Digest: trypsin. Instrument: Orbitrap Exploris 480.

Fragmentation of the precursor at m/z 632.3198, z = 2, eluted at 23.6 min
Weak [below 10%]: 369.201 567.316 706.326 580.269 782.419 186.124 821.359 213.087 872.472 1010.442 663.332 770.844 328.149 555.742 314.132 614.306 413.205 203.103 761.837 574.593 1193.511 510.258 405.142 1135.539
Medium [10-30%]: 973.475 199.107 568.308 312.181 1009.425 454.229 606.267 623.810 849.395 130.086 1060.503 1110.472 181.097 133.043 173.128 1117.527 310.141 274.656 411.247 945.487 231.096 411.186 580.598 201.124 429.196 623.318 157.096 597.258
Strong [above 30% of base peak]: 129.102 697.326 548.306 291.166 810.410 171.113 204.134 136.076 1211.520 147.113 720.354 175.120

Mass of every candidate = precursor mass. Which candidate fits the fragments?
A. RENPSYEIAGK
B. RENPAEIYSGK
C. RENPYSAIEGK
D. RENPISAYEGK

RENPAEIYSGK (B). Count of matched b and y ions: 4 for A, 10 for B, 4 for C and 4 for D.

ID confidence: very high
Interpreted peaks:
y1: 147.11
y2: 204.13
y3: 291.17
y4: 454.23
y5: 567.32
b6: 697.33
b7: 810.41
b8: 973.48
b9: 1060.50
b10: 1117.53
y1-H2O: 129.10
y1-NH3: 130.09
y2-H2O: 186.12
a7: 782.42
precursor-H2O 2+: 623.32
precursor-NH3 2+: 623.81
imm. Y: 136.08